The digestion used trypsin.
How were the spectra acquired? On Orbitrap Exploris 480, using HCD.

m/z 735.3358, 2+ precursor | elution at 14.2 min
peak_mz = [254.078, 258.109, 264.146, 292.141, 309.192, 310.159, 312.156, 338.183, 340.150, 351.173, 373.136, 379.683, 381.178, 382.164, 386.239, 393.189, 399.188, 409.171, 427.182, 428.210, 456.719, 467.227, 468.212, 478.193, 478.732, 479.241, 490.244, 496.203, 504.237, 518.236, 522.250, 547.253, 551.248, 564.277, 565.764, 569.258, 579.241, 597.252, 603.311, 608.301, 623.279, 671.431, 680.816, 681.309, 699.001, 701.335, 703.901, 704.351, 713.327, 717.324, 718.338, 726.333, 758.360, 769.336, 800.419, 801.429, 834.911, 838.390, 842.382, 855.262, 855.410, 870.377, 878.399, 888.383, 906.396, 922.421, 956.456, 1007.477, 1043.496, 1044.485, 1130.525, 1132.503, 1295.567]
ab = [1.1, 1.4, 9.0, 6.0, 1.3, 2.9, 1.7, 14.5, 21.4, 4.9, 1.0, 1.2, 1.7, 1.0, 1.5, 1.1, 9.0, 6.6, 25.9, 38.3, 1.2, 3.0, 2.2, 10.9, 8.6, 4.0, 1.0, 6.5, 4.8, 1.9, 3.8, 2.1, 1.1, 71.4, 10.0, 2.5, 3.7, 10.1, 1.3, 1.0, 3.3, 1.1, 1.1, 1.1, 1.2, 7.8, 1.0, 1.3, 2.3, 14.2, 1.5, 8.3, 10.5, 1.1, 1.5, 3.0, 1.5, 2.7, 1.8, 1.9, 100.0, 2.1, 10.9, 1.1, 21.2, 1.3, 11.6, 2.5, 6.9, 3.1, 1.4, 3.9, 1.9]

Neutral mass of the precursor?
With 1.00728 as the proton mass, (m/z − 1.00728) × 2 = 1468.657 Da.

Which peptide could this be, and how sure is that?
(-17.03)-QLDSSTPGHPEYR - very high

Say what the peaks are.
338.183 is y2, 467.227 is y3, 564.277 is y4, 701.335 is y5, 758.360 is y6, 379.683 is y6(2+), 855.410 is y7, 428.210 is y7(2+), 956.456 is y8, 478.732 is y8(2+), 1043.496 is y9, 522.250 is y9(2+), 1130.525 is y10, 565.764 is y10(2+), 623.279 is y11(2+), 340.150 is b3, 427.182 is b4, 769.336 is b8, 906.396 is b9, 1132.503 is b11, 1295.567 is b12, 547.253 is y4-NH3, 838.390 is y7-NH3, 409.171 is b4-H2O, 496.203 is b5-H2O, 597.252 is b6-H2O, 888.383 is b9-H2O, 312.156 is a3, 399.188 is a4, 878.399 is a9, 726.333 is precursor-H2O(2+), 292.141 is int. PGH, 393.189 is int. TPGH, 518.236 is int. PGHPE

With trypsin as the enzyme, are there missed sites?
No.

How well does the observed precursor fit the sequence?
Computed m/z 735.3364, giving -0.8 ppm error.

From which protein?
Transketolase (BHS09_36875, A0AAE6KX26), residues 131 to 143; it is shared, with other genes numbering 1.